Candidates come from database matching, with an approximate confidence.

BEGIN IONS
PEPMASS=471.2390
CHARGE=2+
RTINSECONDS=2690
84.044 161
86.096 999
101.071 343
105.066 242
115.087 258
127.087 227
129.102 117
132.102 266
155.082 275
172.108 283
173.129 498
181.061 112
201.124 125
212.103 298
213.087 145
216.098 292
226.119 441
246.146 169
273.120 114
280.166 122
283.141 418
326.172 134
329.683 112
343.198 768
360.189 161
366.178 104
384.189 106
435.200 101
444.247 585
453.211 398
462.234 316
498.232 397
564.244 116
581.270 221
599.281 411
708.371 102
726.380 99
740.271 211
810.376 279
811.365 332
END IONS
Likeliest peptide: SQGPQTPNI
Reliability: 0.99
Modified residues: none | Precursor mass error: +2.2 ppm | Explained intensity: 68% | Backbone bonds with an ion: 6 of 8 | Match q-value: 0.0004 | Species: Homo sapiens | Neutral mass: 940.463 Da
Explained peaks:
imm Q-NH3: 84.044
imm L/I: 86.096
imm Q: 101.071
internal GP-CO: 127.087
y1: 132.102
internal GP: 155.082
internal PN: 212.103
b2: 216.098
internal PQ: 226.119
y2: 246.146
b3: 273.120
internal QGP: 283.141
y3-NH3: 326.172
y3: 343.198
internal GPQT: 384.189
y4: 444.247
precursor-H2O^2: 462.234
b5: 498.232
b6-H2O: 581.270
b6: 599.281
y7-H2O: 708.371
y7: 726.380
b8: 810.376

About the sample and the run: The sample material stems from Homo sapiens. The sample: run type: fraction series; strain: SK-N-MC expressing HLA-A*02:01; material: cells; health: Ewing sarcoma; treatment: interferon gamma; dose: 100 IU/mL; time: 24 h; extract: HLA class I peptides (bb7.2 immunoprecipitation); fraction: 1. Protease treatment was omitted before the peptides were measured. The instrument in this experiment was Orbitrap Fusion; ions were fragmented by HCD.